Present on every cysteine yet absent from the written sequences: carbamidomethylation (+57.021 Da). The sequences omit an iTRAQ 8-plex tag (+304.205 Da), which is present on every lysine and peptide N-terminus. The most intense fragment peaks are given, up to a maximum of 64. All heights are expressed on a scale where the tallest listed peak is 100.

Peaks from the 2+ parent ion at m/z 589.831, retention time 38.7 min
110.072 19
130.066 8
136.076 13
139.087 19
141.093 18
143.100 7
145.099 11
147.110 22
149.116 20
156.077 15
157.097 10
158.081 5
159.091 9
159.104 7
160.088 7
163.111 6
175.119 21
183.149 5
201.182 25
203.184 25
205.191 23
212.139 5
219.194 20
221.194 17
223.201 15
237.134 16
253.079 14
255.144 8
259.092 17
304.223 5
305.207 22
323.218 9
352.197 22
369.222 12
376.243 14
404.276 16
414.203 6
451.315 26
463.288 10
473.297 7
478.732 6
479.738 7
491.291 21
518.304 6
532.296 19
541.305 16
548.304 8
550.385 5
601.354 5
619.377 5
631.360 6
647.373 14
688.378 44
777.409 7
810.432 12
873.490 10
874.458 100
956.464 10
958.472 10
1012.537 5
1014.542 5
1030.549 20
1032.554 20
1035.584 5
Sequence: WGVYPRP - 90%
PTMs: only the fixed ones
Monoisotopic mass: 1177.6551 Da
Bond coverage: 4 of 6
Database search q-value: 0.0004
Protein: Lysosomal Pro-X carboxypeptidase (C7M84_004489, A0A3R7QSV0)
Precursor neutral mass: 1177.647 Da
Peptide ends: one end was not made by the enzyme
Residues whose order the peaks leave open: P5-P7
Labelled peaks:
688.378: y6
352.197: y3-NH3
491.291: b1
532.296: y4
647.373: b3
136.076: imm(Y)
810.432: b4
369.222: y3
463.288: a1
159.091: imm(W)
548.304: b2
255.144: y2-NH3
631.360: y5
619.377: a3

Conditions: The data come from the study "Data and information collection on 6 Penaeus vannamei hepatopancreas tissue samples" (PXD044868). The sample was sourced from Penaeus vannamei. Experimental condition: material: hepatopancreas; treatment: white spot syndrome virus infection; time: 12 h post infection. The digestion used trypsin. The instrument used was Q Exactive HF.